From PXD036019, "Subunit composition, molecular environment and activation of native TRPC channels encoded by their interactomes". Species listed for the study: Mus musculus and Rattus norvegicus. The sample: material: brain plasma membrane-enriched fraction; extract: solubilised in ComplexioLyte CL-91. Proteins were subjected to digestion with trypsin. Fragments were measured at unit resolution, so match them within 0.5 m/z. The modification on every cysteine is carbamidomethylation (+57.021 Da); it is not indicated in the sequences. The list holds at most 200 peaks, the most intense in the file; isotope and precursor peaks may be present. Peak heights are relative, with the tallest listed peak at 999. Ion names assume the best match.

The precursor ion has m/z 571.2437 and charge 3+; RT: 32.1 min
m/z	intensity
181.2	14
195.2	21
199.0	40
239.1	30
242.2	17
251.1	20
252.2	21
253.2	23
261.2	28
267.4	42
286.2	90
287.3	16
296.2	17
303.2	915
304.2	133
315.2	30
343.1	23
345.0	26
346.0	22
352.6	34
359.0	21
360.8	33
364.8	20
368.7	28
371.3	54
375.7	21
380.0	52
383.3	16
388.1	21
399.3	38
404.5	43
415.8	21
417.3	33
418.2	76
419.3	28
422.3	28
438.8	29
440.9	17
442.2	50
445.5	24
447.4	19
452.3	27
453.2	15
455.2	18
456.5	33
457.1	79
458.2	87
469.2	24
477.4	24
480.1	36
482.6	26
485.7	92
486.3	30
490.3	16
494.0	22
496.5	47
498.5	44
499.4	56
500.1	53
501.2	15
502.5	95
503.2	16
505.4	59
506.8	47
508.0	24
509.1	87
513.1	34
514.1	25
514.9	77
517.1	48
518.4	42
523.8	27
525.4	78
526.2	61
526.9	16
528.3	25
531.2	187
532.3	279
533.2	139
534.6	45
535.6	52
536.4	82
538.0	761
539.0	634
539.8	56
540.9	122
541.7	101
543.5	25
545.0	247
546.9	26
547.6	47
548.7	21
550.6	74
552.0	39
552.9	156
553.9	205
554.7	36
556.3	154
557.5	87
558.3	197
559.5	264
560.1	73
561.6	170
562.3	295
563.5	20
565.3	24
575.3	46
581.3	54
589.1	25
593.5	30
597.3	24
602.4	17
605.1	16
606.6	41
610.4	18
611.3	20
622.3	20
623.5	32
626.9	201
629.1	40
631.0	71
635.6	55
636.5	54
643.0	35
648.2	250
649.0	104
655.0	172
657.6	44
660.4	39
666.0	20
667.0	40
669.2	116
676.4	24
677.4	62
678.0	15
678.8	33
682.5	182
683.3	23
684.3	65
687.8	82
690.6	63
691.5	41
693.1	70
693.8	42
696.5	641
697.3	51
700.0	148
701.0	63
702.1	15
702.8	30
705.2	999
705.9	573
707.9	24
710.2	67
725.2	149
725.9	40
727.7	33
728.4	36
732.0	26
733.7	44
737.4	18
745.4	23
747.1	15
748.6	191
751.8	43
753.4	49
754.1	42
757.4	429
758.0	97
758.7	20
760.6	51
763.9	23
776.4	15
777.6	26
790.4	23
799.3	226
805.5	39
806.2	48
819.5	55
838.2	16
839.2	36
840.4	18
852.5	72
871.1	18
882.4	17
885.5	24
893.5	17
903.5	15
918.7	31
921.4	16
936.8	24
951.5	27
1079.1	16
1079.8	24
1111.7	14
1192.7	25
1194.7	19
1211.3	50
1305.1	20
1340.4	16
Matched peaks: 303.2 -> y2, 418.2 -> y3, 648.2 -> y5, 757.4 -> y12^2, 538.0 -> y13^3, 442.2 -> b4, 684.3 -> b6, 799.3 -> b7, 705.2 -> b12^2, 562.3 -> y9-H2O^2, 626.9 -> y10-H2O^2, 696.5 -> b12-H2O^2, 286.2 -> y2-NH3 or b5^2, 419.3 -> y3+i, 649.0 -> y5+i
Plausible peptides:
1. TPNEEIDHQN[Deamidated]DDQR 0.95
Calculated mass: 1710.7081 Da | Precursor mass error: +0.7 ppm | Explained intensity: 33% | Precursor neutral mass: 1710.709 Da | Order taken from the database: N3-E4, E5-I6, H8-Q9, N10-D11, Q13-R14